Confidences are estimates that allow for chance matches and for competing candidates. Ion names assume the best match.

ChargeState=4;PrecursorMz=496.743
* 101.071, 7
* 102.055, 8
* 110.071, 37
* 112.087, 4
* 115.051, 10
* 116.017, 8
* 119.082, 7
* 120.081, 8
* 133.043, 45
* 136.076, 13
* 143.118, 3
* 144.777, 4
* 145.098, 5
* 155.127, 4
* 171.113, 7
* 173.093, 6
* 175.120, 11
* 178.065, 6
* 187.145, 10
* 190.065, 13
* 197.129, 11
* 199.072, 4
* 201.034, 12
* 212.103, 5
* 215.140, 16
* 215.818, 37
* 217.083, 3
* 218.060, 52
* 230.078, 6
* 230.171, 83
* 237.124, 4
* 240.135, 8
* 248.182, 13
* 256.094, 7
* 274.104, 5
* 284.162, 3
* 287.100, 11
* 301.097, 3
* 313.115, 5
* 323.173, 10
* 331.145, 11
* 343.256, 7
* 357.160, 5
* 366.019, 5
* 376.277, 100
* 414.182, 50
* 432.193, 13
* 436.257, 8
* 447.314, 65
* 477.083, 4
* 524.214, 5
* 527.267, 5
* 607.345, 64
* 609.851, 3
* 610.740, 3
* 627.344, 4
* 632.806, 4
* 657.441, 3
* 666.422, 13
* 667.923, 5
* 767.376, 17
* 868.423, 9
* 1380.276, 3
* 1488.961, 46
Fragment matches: {"115.051": "GG internal", "133.043": "imm C(cam)", "143.118": "IG-CO internal", "145.098": "TA-CO internal", "171.113": "IG internal", "173.093": "TA internal", "187.145": "IT-CO internal", "190.065": "a2", "197.129": "IT-H2O internal", "199.072": "DT-H2O internal", "215.140": "IT internal", "217.083": "DT internal", "218.060": "b2", "230.078": "GGD internal", "230.171": "cleaved tag", "256.094": "GDT-H2O internal", "274.104": "GDT internal", "287.100": "GGGD internal", "331.145": "b3", "376.277": "y1", "414.182": "b4-H2O", "432.193": "b4", "447.314": "y2", "527.267": "b5-H2O", "607.345": "y3", "767.376": "y4", "868.423": "y5"}
Assignment: GC(cam)ITIIGGGDTATC(cam)C(cam)AK(tmt)
Match probability: 99%
Runners-up: none in contention
Modified residues: carbamidomethylation on C2, carbamidomethylation on C14, carbamidomethylation on C15 and a TMT 6/10/11-plex tag on K17; Calculated monoisotopic mass: 1982.9427 Da; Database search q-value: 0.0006; Source protein: Phosphoglycerate kinase 1 (PGK1, P00558); Protein positions: 366-382; Observed mass: 1982.943 Da; Residues whose order the peaks leave open: G1-C2, I5-A12

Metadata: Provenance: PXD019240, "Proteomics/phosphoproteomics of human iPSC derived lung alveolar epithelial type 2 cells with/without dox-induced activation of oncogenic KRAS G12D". Sampled organism(s): Homo sapiens. Conditions of this sample: strain: iPSC line with NKX2-1 GFP and SFTPC tdTomato reporters; material: iPSC-derived alveolar epithelial type 2 cells; genotype: doxycycline-inducible KRAS G12D in AAVS1; extract: whole proteome; tmt mix: doxycycline vs vehicle. The proteins underwent trypsin digestion. Spectra from Q Exactive HF-X. Charge deconvolution was applied to those fragments whose charge was readable.